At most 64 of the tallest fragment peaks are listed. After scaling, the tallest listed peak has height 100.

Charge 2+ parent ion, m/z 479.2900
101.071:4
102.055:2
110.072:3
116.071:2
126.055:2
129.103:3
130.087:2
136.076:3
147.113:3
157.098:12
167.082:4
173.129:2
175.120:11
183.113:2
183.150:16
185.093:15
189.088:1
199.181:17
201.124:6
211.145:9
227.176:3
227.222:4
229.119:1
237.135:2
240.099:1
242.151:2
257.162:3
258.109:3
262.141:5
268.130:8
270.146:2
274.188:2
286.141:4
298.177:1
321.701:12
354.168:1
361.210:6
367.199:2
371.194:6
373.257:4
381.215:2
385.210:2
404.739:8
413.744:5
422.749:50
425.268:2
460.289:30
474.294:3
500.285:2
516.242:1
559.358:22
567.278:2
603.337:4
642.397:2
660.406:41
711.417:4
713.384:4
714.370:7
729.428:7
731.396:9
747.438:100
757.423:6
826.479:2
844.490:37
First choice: LPSTVSVVR (firm)
Mods: none
Monoisotopic mass: 956.5655 Da
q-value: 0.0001
Source protein: Intercellular adhesion molecule 1 isoform X1 (icam3, A0A8M1RDF3)
Protein's organism: Danio rerio
Measured neutral mass: 956.565 Da
Stretches of unproven order: none
Labelled peaks:
157.098  internal PS-CO
167.082  internal PS-H2O
173.129  internal TV-CO
175.120  y1
183.113  internal TV-H2O
183.150  a2
185.093  internal PS
189.088  internal ST
201.124  internal TV
211.145  b2
257.162  y2-NH3
268.130  internal PST-H2O
274.188  y2
286.141  internal PST
298.177  b3
321.701  y6-H2O^2
373.257  y3
381.215  b4-H2O
385.210  internal PSTV
413.744  y8-H2O^2
422.749  y8^2
460.289  y4
559.358  y5
642.397  y6-H2O
660.406  y6
729.428  y7-H2O
747.438  y7
826.479  y8-H2O
844.490  y8

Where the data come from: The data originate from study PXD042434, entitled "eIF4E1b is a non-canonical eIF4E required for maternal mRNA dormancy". Sample origin: Danio rerio. The digesting enzyme was trypsin. The method of fragmentation was HCD.